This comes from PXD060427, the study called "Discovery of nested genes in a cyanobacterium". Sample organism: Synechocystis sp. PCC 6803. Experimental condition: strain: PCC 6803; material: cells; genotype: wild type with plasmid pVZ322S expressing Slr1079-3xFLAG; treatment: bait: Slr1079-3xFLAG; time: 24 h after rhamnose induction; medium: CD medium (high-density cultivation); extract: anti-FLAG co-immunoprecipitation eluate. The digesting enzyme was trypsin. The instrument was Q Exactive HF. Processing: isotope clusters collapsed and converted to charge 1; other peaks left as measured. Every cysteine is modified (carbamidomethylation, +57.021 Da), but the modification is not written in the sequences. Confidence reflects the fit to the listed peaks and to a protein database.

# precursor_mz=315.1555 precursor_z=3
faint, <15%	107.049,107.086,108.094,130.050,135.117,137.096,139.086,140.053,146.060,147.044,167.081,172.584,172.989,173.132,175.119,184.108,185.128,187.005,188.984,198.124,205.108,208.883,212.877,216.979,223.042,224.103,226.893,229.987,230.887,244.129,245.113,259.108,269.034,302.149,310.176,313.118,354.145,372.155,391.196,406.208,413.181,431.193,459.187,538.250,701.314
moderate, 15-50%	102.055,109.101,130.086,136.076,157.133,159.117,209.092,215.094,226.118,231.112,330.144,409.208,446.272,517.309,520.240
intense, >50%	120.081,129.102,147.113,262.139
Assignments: y1 147.113, y2 262.139, y3 409.208, y3++ 205.108, y4 538.250, y5 701.314, b3 406.208, y1-H2O 129.102, y1-NH3 130.086, y2-H2O 244.129, y2-NH3 245.113, y3-H2O 391.196, y4-H2O 520.240, b2-NH3 226.118, imm E 102.055, imm F 120.081, imm Y 136.076
Suggested sequence: NKYEFDK 0.99
Modifications: none; Formula: C43H62N10O14; Calculated monoisotopic mass: 942.4447 Da; Backbone bonds with an ion: 5 of 6; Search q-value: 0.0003; Precursor neutral mass: 942.445 Da; Stretches of unproven order: N1-K2